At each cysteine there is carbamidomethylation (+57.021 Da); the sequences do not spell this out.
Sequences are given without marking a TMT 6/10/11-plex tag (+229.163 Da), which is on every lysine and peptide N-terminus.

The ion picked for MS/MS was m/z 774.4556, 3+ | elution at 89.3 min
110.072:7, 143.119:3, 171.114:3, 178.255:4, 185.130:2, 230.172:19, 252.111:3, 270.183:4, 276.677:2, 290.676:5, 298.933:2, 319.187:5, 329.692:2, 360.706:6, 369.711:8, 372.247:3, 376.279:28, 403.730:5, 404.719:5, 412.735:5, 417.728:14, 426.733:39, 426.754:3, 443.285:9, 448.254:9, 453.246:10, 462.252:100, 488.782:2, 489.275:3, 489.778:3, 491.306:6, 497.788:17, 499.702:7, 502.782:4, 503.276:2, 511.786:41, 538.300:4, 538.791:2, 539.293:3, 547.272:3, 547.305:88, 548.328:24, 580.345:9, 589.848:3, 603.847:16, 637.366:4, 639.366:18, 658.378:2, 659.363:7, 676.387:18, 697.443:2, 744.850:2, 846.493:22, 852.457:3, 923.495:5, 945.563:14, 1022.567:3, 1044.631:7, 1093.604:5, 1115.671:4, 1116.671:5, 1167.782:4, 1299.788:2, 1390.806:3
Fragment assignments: {"immonium H": 110.072, "internal-AV-CO": 143.119, "internal-AV": 171.114, "internal-AI": 185.130, "tag ion": 230.172, "internal-AVV": 270.183, "b4^2+": 290.676, "b5^2+": 319.187, "y4-H2O^2+": 329.692, "b6-H2O^2+": 360.706, "b6^2+": 369.711, "b2": 372.247, "y1": 376.279, "b7-H2O^2+": 417.728, "b7^2+": 426.733, "b3": 443.285, "b8-H2O^2+": 453.246, "b8^2+": 462.252, "y2": 491.306, "b9-H2O^2+": 502.782, "b9-NH3^2+": 503.276, "b9^2+": 511.786, "b10-H2O^2+": 538.300, "b10-NH3^2+": 538.791, "b10^2+": 547.305, "y3": 548.328, "b4": 580.345, "b11^2+": 603.847, "b5": 637.366, "b12^2+": 639.366, "y4-H2O": 658.378, "y4-NH3": 659.363, "y4": 676.387, "y6": 846.493, "b7": 852.457, "b8": 923.495, "y7": 945.563, "b9": 1022.567, "y8": 1044.631, "b10": 1093.604, "y9": 1115.671, "y9 isotope": 1116.671, "y11": 1299.788}
Leading candidate: AAAHGTNAVAIAVVAVQGDK (0.99)
Modified residues: only the fixed ones
Elemental formula: C96[13C]8H175N27[15N]2O30
Theoretical neutral mass: 2320.3269 Da
Precursor mass error: +7.8 ppm
Matched intensity: 87%
From protein: Uncharacterized protein (Dhaf_3720, B8FRH6)
Location: 43-62
Taxon: Desulfitobacterium hafniense
Order not shown by the fragments: A1-A2, A15-V16

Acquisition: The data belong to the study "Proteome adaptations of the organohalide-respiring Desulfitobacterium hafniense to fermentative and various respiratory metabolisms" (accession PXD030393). The sample was sourced from Desulfitobacterium hafniense DCB-2. Sample details: strain: DCB-2; material: cells; extract: OFF-Gel peptide fraction; fraction: 09. Proteins were cut into peptides with trypsin. Fragmentation by HCD; spectra measured on Orbitrap Fusion Lumos.